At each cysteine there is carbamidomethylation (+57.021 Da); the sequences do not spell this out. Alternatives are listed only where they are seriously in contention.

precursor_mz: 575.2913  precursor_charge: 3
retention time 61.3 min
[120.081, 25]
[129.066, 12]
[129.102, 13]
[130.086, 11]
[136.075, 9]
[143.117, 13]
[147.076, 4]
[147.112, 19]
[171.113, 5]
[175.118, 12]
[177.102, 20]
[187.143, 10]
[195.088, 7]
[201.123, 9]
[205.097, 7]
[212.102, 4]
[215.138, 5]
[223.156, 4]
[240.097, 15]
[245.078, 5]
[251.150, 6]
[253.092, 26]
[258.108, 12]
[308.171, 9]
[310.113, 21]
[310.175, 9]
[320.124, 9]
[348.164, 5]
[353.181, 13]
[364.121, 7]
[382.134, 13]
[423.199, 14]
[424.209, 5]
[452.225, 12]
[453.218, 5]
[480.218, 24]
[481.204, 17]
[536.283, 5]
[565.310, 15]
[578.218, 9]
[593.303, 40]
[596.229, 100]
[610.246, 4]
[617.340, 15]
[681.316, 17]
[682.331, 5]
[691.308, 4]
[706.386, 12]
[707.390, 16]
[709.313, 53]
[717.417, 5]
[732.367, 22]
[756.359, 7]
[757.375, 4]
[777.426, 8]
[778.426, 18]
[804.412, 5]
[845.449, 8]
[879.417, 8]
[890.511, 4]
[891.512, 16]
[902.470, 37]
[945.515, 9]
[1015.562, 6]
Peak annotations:
y1+ +K: 147.112
y2+ +Y: 310.175
y5+ +GHI: 617.340
y6+ +D: 732.367
y7+ +L: 845.449
y8+ +G: 902.470
y9+ +L: 1015.562
b2+ +HD: 253.092
b3+ +E: 382.134
b4+ +V: 481.204
b5+ +D: 596.229
b6+ +I: 709.313
b8+ +LG: 879.417
y1-H2O+: 129.102
y1-NH3+: 130.086
y2-NH3++: 147.076
b3-H2O+: 364.121
b5-H2O+: 578.218
b6-H2O+: 691.308
a6+: 681.316
internal LG-CO: 143.117
internal LG: 171.113
internal GH: 195.088
internal HI-CO: 223.156
internal DE: 245.078
internal HI: 251.150
internal GHI: 308.171
internal DGH: 310.113
internal LDGH: 423.199
Imm-Y: 136.075
Best candidate: HDEVDILGLDGHIYK (confident)
Chemical formula: C77H118N20O25
Error: -3.3 ppm
Matched intensity: 57%
Backbone bonds with an ion: 11 of 14
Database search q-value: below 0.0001
Taxon: Mus musculus
Order taken from the database: H1-D2, G11-I13
Another precursor seems to contribute: EQLAIAEFAR/2 at m/z 574.31, with y1+ 175.118, b2+ 258.108, y5+ 593.303, y6+ 706.386, y7+ 777.426, y8+ 890.511

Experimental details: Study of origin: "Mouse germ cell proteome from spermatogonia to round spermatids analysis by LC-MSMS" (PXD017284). The sample material stems from Mus musculus. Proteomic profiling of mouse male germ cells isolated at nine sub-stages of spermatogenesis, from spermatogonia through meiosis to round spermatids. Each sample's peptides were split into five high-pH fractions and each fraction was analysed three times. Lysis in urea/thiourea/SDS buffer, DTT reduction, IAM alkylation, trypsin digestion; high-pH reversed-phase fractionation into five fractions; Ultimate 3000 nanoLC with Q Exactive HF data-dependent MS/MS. Enzyme: trypsin. Mass spectrometer: Q Exactive HF. Fragmentation method: HCD.